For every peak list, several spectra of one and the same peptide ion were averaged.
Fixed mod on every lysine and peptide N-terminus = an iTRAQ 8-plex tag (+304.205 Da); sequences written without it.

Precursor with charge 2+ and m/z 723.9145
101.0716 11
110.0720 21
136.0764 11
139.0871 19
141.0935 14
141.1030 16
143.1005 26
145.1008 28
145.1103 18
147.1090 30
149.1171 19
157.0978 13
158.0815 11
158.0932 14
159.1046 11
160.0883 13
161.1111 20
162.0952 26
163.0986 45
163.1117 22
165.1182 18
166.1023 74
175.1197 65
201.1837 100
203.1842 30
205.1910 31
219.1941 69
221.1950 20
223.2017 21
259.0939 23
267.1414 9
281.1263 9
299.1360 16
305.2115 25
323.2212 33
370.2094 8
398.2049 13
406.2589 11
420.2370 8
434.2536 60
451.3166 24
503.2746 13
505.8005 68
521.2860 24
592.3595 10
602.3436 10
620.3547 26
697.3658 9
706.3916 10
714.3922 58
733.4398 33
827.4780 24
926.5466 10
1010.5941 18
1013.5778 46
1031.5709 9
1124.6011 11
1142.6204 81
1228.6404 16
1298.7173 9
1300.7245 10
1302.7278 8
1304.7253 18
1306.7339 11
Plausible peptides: {"ESVLPSNVAAR": "99%"}
Modified residues: only the fixed ones; Chemical formula: C55[13C]7H107N18[15N]O20; Calculated mass: 1445.8145 Da; Intensity explained: 31%; From protein: Transketolase 2 (tktB, P33570); Location: 597-607; Protein's organism: Escherichia coli; Stretches of unproven order: P5-N7, V8-A10
Fragment annotation:
ion	m/z
y1+	175.1197
b1+	434.2536
y7+	714.3922
y10+	1013.5778
b4+	733.4398
b3+	620.3547
whole tag	305.2115
y8+	827.4780
b2+	521.2860
int. PSN	299.1360
y1-NH3+	158.0932
b2-H2O+	503.2746
int. PSNV	398.2049
a1+	406.2589
y9+	926.5466
a3+	592.3595
b3-H2O+	602.3436
b7+	1031.5709
y7-NH3+	697.3658
int. PSN-H2O	281.1263

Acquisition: The sample material stems from Escherichia coli. The spectra were recorded with HCD fragmentation.